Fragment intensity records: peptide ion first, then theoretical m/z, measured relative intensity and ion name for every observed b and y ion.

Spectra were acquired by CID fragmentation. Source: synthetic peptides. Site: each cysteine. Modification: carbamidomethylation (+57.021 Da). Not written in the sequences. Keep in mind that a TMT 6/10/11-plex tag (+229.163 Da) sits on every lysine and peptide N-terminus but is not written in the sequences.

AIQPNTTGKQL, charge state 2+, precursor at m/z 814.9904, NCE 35
#1 1087.631 / 100 y8
#2 542.350 / 64 b3
#3 749.443 / 39 b10²⁺
#4 414.291 / 32 b2
#5 685.414 / 24 b9²⁺
#6 301.207 / 21 b1
#7 1215.689 / 17 y9
#8 674.440 / 12 y4
#9 1328.774 / 12 y10
#10 775.488 / 9 y5
#11 753.446 / 6 b5
#12 876.535 / 6 y6
#13 544.319 / 5 y8²⁺
#14 617.418 / 5 y3
#15 955.541 / 5 b7
#16 990.578 / 5 y7
#17 854.493 / 3 b6
#18 639.403 / 2 b4
#19 1012.562 / 2 b8

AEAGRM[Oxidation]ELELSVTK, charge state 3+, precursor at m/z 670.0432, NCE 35
#1 616.811 / 100 b9²⁺
#2 477.323 / 85 y2
#3 647.860 / 70 y9²⁺
#4 663.424 / 50 y4
#5 776.508 / 50 y5
#6 789.940 / 49 y12²⁺
#7 576.392 / 41 y3
#8 495.747 / 34 b7²⁺
#9 716.869 / 33 b11²⁺
#10 376.276 / 28 y1
#11 430.250 / 26 b2
#12 552.289 / 17 b8²⁺
#13 766.403 / 17 b12²⁺
#14 816.927 / 17 b13²⁺
#15 854.461 / 16 y13²⁺
#16 1018.635 / 16 y7
#17 905.551 / 14 y6
#18 357.708 / 13 b5²⁺
#19 725.910 / 13 y10²⁺
#20 431.226 / 9 b6²⁺
#21 301.207 / 8 b1
#22 501.287 / 7 b3
#23 558.308 / 7 b4
#24 714.410 / 3 b5
#25 754.421 / 3 y11²⁺
#26 1147.677 / 3 y8
#27 1232.614 / 3 b9
#28 1294.713 / 3 y9
#29 388.758 / 2 y5²⁺
#30 673.353 / 2 b10²⁺
#31 990.488 / 2 b7
#32 1345.698 / 2 b10
#33 1432.730 / 2 b11
#34 1531.799 / 2 b12
#35 288.700 / 1 y3²⁺
#36 509.821 / 1 y7²⁺
#37 574.342 / 1 y8²⁺

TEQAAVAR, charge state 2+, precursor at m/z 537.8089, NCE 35
#1 730.393 / 100 b5
#2 829.462 / 90 b6
#3 900.499 / 83 b7
#4 615.357 / 54 y6
#5 460.260 / 48 b2
#6 659.356 / 32 b4
#7 744.400 / 32 y7
#8 175.119 / 29 y1
#9 588.319 / 23 b3
#10 331.218 / 15 b1
#11 416.262 / 14 y4
#12 487.299 / 14 y5
#13 246.156 / 5 y2
#14 345.224 / 5 y3
#15 208.634 / 2 y4²⁺

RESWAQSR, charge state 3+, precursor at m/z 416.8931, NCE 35
#1 461.247 / 100 y4
#2 494.264 / 86 b6²⁺
#3 390.210 / 65 y3
#4 537.780 / 57 b7²⁺
#5 394.716 / 32 b4²⁺
#6 430.235 / 27 b5²⁺
#7 175.119 / 26 y1
#8 258.161 / 22 b2²⁺
#9 647.326 / 21 y5
#10 301.677 / 18 b3²⁺
#11 386.271 / 18 b1
#12 193.639 / 17 b1²⁺
#13 734.358 / 17 y6
#14 262.151 / 16 y2
#15 515.314 / 15 b2
#16 131.579 / 6 y2²⁺
#17 367.683 / 6 y6²⁺
#18 231.127 / 4 y4²⁺
#19 324.167 / 4 y5²⁺
#20 602.346 / 4 b3
#21 859.462 / 3 b5
#22 863.401 / 3 y7
#23 788.425 / 2 b4
#24 195.608 / 1 y3²⁺
#25 432.204 / 1 y7²⁺

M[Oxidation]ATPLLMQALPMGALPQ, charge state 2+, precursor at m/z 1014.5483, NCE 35
#1 1315.732 / 100 b10
#2 713.365 / 61 y7
#3 1784.967 / 49 b15
#4 357.213 / 11 y3
#5 1202.647 / 8 b9
#6 1671.883 / 8 b14
#7 826.449 / 7 y8
#8 872.511 / 7 b6
#9 1003.552 / 4 b7
#10 1131.610 / 4 b8
#11 1156.585 / 4 y11
#12 549.290 / 3 b3
#13 759.427 / 3 b5
#14 897.486 / 3 y9
#15 1479.806 / 3 y14
#16 485.272 / 2 y5
#17 1269.669 / 2 y12
#18 1543.825 / 2 b12
#19 646.343 / 1 b4
#20 1025.545 / 1 y10
#21 1580.854 / 1 y15

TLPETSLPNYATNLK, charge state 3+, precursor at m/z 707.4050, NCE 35
#1 575.327 / 100 y8²⁺
#2 971.561 / 88 b7
#3 376.276 / 44 y1
#4 489.360 / 27 y2
#5 1149.646 / 22 y8
#6 603.403 / 21 y3
#7 775.488 / 19 y5
#8 858.477 / 11 b6
#9 444.302 / 9 b2
#10 675.385 / 9 y10²⁺
#11 670.397 / 8 b4
#12 771.445 / 7 b5
#13 631.869 / 6 y9²⁺
#14 1182.657 / 4 b9
#15 938.551 / 3 y6
#16 469.779 / 2 y6²⁺
#17 838.956 / 2 y13²⁺
#18 331.218 / 1 b1
#19 725.909 / 1 y11²⁺
#20 790.430 / 1 y12²⁺
#21 1052.594 / 1 y7

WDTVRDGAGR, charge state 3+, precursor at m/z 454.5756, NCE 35
#1 501.764 / 100 b6²⁺
#2 416.250 / 65 b1
#3 531.276 / 62 b2
#4 360.199 / 55 y4
#5 594.304 / 26 b9²⁺
#6 444.250 / 21 b5²⁺
#7 175.119 / 14 y1
#8 475.226 / 11 y5
#9 632.324 / 9 b3
#10 365.701 / 8 y7²⁺
#11 530.275 / 7 b7²⁺
#12 731.393 / 6 b4
#13 473.739 / 5 y9²⁺
#14 565.793 / 4 b8²⁺
#15 303.178 / 2 y3
#16 316.167 / 2 y6²⁺
#17 946.470 / 2 y9
#18 631.327 / 1 y6